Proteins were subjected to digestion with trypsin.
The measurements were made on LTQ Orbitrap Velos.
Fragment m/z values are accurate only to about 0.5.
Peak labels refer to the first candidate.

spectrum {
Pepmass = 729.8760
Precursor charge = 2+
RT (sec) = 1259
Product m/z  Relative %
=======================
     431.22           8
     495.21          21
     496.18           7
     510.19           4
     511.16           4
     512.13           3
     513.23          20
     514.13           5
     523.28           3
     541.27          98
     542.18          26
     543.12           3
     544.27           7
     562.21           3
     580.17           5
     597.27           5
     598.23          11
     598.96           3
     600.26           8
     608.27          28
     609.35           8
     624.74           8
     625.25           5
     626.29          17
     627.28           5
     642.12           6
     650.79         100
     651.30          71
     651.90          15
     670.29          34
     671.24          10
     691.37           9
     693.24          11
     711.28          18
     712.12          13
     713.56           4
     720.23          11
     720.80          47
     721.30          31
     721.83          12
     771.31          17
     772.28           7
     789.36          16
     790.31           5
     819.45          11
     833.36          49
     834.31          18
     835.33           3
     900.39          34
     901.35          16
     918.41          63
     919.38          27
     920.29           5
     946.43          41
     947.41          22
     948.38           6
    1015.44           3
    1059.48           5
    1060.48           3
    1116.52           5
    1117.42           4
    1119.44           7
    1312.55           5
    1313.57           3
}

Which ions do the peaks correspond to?
| m/z | ion |
|---|---|
| 541.27 | y5 |
| 670.29 | y6 |
| 833.36 | y7 |
| 946.43 | y8 |
| 1059.48 | y9 |
| 1116.52 | y10 |
| 650.79 | y12++ |
| 513.23 | b6 |
| 626.29 | b7 |
| 789.36 | b8 |
| 918.41 | b9 |
| 1015.44 | b10 |
| 1312.55 | b13 |
| 523.28 | y5-H2O |
| 495.21 | b6-H2O |
| 608.27 | b7-H2O |
| 771.31 | b8-H2O |
| 900.39 | b9-H2O |
| 720.80 | parent-H2O++ |
| 514.13 | b6 isotope |
| 542.18 | y5 isotope |
| 609.35 | b7-H2O isotope |
| 627.28 | b7 isotope |
| 671.24 | y6 isotope |
| 772.28 | b8-H2O isotope |
| 790.31 | b8 isotope |
| 834.31 | y7 isotope |
| 901.35 | b9-H2O isotope |
| 919.38 | b9 isotope |
| 947.41 | y8 isotope |
| 1060.48 | y9 isotope |
| 1117.42 | y10 isotope |
| 1313.57 | b13 isotope |

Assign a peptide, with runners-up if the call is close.
GTPSGILYEPPAEK (prob. 99%)

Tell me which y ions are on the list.
y5, y6, y7, y8, y9, y10 and y12.

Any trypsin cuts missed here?
There are none.